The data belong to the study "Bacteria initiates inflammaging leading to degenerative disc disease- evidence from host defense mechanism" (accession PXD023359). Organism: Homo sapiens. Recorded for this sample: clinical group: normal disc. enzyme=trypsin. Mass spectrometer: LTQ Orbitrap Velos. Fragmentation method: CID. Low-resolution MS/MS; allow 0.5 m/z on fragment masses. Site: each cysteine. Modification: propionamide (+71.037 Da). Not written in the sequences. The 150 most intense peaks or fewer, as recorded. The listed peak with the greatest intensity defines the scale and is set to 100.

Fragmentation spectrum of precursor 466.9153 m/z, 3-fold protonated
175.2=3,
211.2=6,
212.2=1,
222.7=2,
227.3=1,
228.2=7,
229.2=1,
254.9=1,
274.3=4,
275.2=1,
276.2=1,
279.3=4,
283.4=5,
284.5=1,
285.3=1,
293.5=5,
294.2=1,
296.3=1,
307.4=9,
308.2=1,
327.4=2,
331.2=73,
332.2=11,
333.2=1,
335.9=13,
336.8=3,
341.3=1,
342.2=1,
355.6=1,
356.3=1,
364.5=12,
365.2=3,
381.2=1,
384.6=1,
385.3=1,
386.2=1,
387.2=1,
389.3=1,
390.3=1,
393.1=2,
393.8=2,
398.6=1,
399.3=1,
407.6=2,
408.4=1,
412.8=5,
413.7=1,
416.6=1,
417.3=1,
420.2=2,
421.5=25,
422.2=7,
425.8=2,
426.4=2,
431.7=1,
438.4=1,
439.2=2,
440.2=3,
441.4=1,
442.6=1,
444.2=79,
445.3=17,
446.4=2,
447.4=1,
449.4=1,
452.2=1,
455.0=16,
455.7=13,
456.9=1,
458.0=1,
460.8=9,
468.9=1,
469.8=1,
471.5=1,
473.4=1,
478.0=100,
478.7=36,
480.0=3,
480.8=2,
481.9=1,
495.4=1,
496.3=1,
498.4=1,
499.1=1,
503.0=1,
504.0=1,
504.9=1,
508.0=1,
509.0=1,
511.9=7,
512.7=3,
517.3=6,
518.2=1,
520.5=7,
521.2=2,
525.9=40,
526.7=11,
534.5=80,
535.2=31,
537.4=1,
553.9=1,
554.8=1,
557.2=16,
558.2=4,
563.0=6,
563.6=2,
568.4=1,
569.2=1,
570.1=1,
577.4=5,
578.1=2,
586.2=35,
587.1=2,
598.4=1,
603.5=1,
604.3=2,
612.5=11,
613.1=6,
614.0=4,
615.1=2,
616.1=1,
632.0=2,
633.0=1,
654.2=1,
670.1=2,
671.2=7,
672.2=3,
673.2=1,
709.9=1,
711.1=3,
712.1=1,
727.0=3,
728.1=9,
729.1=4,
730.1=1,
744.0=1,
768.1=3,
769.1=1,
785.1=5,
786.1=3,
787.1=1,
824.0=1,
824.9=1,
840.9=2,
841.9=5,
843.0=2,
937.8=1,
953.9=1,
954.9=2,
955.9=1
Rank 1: ARPNCGGN(+0.98)LLGVR
Match probability: 95%
Also possible: none
Chemical formula: C57H99N21O18S
Calculated mass: 1397.7198 Da
Mass error: +3.1 ppm
Backbone bonds with an ion: 10 of 12
Observed mass: 1397.724 Da
Stretches of unproven order: A1-R2, P3-N4
Annotated peaks: 175.2 = y1, 228.2 = b2, 274.3 = y2, 307.4 = b5++, 331.2 = y3, 335.9 = b6++, 364.5 = b7++, 421.5 = b8++, 439.2 = b4, 444.2 = y4, 445.3 = y4 13C, 478.0 = b9++, 525.9 = b10-H2O++, 534.5 = b10++, 557.2 = y5, 558.2 = y5 13C, 586.2 = y11++